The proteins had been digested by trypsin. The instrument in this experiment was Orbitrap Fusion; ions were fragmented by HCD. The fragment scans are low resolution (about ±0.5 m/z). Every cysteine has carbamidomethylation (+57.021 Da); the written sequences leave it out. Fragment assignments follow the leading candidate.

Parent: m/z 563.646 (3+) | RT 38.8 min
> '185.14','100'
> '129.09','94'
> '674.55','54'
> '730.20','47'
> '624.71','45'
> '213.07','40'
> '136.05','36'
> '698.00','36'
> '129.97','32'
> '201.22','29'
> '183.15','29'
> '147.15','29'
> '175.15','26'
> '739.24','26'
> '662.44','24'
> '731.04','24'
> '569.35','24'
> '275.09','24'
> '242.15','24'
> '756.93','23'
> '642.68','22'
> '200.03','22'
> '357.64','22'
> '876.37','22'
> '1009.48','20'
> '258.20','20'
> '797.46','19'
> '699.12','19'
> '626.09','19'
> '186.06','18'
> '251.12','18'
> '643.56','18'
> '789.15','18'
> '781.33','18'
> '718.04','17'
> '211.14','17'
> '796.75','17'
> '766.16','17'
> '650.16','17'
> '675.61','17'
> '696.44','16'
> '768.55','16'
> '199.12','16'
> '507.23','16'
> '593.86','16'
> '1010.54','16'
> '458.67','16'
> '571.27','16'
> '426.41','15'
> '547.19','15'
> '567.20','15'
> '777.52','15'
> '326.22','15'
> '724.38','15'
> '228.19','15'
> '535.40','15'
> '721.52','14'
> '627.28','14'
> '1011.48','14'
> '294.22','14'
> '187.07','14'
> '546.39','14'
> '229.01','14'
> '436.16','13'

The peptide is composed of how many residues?
Length: 14 residues.

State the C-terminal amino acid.
The residue is lysine (K).

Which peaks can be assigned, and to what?
147.15 → y1 +K
275.09 → y2 +K
781.33 → y6
1009.48 → y8 +DI
569.35 → y9(2+) +K
626.09 → y10(2+) +L
674.55 → y11(2+) +P
739.24 → y12(2+) +E
213.07 → b2 +IV
129.09 → y1-H2O
662.44 → b6-H2O
185.14 → a2
1010.54 → y8 iso1

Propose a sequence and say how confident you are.
#1 IVEPLKDIETM(ox)EKK - high

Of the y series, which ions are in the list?
y1, y2, y6, y8, y9, y10, y11 and y12.

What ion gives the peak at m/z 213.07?
For m/z 213.07, the assignment is b2: the first 2 residues (IV), charge 1+.

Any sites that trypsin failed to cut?
The missed-cleavage count is 2, with no cut after K6 and K13.

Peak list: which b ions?
b2.